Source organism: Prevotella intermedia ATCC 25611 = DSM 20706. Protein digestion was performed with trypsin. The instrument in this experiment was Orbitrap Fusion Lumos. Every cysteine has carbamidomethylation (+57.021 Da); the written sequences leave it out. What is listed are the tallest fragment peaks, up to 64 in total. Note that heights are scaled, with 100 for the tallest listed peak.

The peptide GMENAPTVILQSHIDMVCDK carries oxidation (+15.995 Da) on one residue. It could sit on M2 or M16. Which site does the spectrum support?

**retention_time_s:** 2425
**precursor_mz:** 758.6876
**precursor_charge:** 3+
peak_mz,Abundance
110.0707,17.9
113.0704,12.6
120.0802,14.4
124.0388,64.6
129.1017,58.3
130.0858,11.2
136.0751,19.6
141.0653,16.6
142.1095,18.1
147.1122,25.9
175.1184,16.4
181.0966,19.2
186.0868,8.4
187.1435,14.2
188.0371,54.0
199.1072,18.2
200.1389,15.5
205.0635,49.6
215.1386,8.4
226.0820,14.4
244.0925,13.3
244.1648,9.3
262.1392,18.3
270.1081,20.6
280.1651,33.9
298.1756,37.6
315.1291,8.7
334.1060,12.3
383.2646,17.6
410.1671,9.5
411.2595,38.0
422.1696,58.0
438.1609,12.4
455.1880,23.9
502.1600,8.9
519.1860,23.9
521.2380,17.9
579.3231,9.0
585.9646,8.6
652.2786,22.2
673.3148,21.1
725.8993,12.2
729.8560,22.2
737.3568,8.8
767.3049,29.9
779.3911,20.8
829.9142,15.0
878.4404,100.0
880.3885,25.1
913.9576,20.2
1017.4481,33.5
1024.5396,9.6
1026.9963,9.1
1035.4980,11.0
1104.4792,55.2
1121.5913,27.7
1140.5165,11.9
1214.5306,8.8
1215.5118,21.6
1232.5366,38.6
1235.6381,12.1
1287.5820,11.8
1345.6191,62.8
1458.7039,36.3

So it is M2: GM(+15.99)ENAPTVILQSHIDMVCDK. y15 2+ at 878.4404, y9 at 1104.4792 and y11 at 1345.6191: consistent with M2, not with M16.

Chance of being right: 99%
What each peak is: 878.4404 = y15 2+; 1345.6191 = y11; 129.1017 = y1-H2O; 422.1696 = y3; 1104.4792 = y9; 205.0635 = b2; 1232.5366 = y10; 411.2595 = internal PTVI; 298.1756 = internal PTV; 1458.7039 = y12; 280.1651 = internal PTV-H2O; 1017.4481 = y8; 767.3049 = y6; 147.1122 = y1; 880.3885 = y7; 519.1860 = b5; 455.1880 = b5-CH4SO; 652.2786 = y5; 729.8560 = y12 2+; 1215.5118 = y10-NH3; 673.3148 = y11 2+; 779.3911 = y13 2+; 270.1081 = b3-CH4SO; 913.9576 = y16 2+; 181.0966 = internal PT-H2O; 262.1392 = y2; 199.1072 = internal PT; 110.0707 = imm. H; 521.2380 = y4; 141.0653 = b2-CH4SO; 829.9142 = y14 2+; 226.0820 = internal EN-H2O; 244.0925 = internal EN; 334.1060 = b3; 130.0858 = y1-NH3; 1035.4980 = y18 2+; 1026.9963 = y18-NH3 2+; 502.1600 = b5-NH3; 737.3568 = precursor-CH4SO 3+; 1214.5306 = y10-H2O; 315.1291 = internal ENA; 186.0868 = internal NA